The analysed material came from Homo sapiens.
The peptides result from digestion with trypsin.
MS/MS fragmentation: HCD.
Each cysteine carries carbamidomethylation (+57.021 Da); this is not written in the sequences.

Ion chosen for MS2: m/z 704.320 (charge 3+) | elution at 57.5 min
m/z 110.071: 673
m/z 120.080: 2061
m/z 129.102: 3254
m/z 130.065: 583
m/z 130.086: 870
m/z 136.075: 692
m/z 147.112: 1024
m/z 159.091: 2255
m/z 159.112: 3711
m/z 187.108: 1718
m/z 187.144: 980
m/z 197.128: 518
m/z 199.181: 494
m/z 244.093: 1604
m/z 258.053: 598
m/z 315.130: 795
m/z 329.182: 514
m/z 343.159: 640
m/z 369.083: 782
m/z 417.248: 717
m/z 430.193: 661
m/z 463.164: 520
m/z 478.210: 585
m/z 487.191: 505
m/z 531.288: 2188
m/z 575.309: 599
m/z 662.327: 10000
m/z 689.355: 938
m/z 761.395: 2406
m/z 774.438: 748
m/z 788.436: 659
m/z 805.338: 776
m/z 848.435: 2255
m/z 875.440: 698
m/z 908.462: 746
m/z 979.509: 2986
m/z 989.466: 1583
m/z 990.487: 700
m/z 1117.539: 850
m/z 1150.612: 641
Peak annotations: y6 (662.327), a2 (159.112), y1-18 (129.102), y7 (761.395), imm. W (159.091), y5 (531.288), b2 (187.108), NE internal (244.093), y1 (147.112), y1-17 (130.086), b7 (805.338), y4 (417.248), y8 (875.440), b4 (430.193), VNE internal (343.159), M(ox)EW internal (463.164), y3-17 (329.182)
ID: SVNEVM(ox)EWMNNVMNAQAK 85%; or SVNEVMEWM(ox)NNVMNAQAK 5%
The peaks do not settle the modification site.
Mods: oxidation on M6; Share of listed intensity explained: 60%; Backbone bonds with an ion: 9 of 17; From protein: Heat shock protein 105 kDa (HSPH1, Q92598); Order taken from the database: S1-V2, N3-E4, V5-E7, W8-N10, A15-A17